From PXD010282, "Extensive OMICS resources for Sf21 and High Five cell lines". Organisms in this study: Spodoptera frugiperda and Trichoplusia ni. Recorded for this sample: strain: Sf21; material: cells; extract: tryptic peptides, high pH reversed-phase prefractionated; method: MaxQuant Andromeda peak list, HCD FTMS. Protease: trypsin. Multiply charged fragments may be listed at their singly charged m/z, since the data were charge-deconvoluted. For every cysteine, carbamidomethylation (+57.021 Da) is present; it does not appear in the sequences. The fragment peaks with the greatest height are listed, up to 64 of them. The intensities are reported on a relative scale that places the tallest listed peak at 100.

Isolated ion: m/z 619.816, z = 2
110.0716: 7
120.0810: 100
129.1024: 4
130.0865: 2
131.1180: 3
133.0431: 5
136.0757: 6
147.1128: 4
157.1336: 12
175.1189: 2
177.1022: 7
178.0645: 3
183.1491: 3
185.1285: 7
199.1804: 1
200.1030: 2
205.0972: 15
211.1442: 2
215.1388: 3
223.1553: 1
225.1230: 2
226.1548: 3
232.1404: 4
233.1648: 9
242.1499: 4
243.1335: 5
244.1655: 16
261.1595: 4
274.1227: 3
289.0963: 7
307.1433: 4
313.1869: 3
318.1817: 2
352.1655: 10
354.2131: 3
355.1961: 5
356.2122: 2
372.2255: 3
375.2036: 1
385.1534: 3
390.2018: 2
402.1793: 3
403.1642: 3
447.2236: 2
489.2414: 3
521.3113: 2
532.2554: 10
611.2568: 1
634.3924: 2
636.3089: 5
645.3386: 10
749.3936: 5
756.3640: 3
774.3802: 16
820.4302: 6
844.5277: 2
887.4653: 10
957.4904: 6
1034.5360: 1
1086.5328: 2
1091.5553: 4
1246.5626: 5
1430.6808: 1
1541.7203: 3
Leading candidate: FGFLEICQPK
Posterior probability: 0.50
Other candidates: FGFLELCQPK (0.50)
These differ only by I and L, which have the same mass.
Observed mass: 1237.617 Da
Peaks accounted for for the first candidate: imm. F = 120.08; y6 = 774.38; y2 = 244.17; b2 = 205.10; y5 = 645.34; b3 = 352.17; y4 = 532.26; y7 = 887.47; internal FL-CO = 233.16; a2 = 177.10; internal CQ = 289.10; internal LE = 243.13; y3-NH3 = 355.20; imm. C(cam) = 133.04; y1-H2O = 129.10; y1 = 147.11; internal FL = 261.16; y9 = 1091.56; y3-H2O = 354.21; internal IC = 274.12; y2-H2O = 226.15; internal EIC-H2O = 385.15; y6-H2O = 756.36; internal LE-CO = 215.14; internal EIC = 403.16; internal ICQ = 402.18; y3 = 372.23; internal GFL = 318.18; y1-NH3 = 130.09; internal GFLE = 447.22; internal FLE = 390.20; internal LE-H2O = 225.12; y8 = 1034.54